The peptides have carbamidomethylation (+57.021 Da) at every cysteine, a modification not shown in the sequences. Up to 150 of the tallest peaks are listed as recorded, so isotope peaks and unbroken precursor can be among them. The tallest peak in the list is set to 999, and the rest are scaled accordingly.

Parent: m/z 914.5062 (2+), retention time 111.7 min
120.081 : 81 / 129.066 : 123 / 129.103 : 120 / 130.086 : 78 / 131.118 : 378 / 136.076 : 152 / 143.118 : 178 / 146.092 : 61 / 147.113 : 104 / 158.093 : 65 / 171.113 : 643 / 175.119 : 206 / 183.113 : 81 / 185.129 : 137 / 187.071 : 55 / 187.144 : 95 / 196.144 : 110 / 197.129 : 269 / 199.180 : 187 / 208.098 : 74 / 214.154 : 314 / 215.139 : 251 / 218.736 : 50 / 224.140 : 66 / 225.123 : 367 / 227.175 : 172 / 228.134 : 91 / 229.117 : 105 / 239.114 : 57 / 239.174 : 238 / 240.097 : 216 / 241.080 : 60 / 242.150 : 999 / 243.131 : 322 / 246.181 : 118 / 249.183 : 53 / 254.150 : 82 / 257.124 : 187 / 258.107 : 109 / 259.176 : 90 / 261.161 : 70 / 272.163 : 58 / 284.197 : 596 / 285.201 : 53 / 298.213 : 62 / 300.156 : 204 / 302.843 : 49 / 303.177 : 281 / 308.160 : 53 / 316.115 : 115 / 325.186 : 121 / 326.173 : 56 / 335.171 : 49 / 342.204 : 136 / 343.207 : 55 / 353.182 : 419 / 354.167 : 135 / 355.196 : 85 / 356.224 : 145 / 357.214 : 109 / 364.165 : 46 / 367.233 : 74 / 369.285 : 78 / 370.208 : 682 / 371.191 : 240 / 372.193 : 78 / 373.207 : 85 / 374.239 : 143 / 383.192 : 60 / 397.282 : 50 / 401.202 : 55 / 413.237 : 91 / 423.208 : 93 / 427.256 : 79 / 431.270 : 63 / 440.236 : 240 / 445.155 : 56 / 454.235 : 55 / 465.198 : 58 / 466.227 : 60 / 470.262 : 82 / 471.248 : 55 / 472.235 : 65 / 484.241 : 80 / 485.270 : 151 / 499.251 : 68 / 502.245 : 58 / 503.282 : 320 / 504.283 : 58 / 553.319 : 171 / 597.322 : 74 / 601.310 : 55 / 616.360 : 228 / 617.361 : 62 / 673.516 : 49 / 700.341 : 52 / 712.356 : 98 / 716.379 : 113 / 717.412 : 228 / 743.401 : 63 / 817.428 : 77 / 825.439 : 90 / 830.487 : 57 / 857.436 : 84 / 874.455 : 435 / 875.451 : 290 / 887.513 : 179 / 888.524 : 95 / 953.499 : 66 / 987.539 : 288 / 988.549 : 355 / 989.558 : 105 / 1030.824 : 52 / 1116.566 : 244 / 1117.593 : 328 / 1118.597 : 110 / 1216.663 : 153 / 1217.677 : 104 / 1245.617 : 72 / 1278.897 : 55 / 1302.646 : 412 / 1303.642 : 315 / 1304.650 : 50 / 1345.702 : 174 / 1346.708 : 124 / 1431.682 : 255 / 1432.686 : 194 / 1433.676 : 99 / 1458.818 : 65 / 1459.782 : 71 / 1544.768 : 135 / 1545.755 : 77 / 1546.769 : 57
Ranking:
#1 LQQIEVETGLTIEQVK, confident
Molecular formula: C80H138N20O28; Error: -0.6 ppm; Explained intensity: 36%; Order not fixed by the main ion series: L1-Q2
Ion assignments:
- 129.10: y1-H2O
- 130.09: y1-NH3
- 147.11: y1
- 214.15: a2
- 224.14: b2-H2O
- 225.12: b2-NH3
- 242.15: b2
- 246.18: y2
- 342.20: internal IEV
- 343.21: internal IEV isotope
- 353.18: b3-NH3
- 357.21: y3-NH3
- 370.21: b3
- 371.19: internal QIE
- 372.19: internal QIE isotope
- 373.21: internal TGLT
- 374.24: y3
- 401.20: internal ETGL
- 470.26: internal QIEV
- 485.27: y4-H2O
- 499.25: internal QQIE
- 503.28: y4
- 504.28: y4 isotope
- 616.36: y5
- 617.36: y5 isotope
- 717.41: y6
- 830.49: y7
- 887.51: y8
- 888.52: y8 isotope
- 988.55: y9
- 989.56: y9 isotope
- 1117.59: y10
- 1118.60: y10 isotope
- 1216.66: y11
- 1345.70: y12
- 1346.71: y12 isotope
- 1458.82: y13
Probably co-isolated: VAILEGEELGTYLHGAR [z=2] - b2 171.11, y1 175.12, b3 284.20, y3 303.18, b4 397.28, y4 440.24, y5 553.32, y6 716.38, y7 817.43, y8 874.46, y9 987.54, y11 1245.62, y12 1302.65, y13 1431.68, y14 1544.77

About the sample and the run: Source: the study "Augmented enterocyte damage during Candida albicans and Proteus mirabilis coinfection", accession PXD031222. Species listed for the study: Candida albicans and Proteus mirabilis HI4320. Sample conditions: strain: HI4320; medium: KBM cell culture medium; treatment: none (unconditioned medium); time: 5 h. The enzyme used for digestion was trypsin. Data were collected on Q Exactive HF.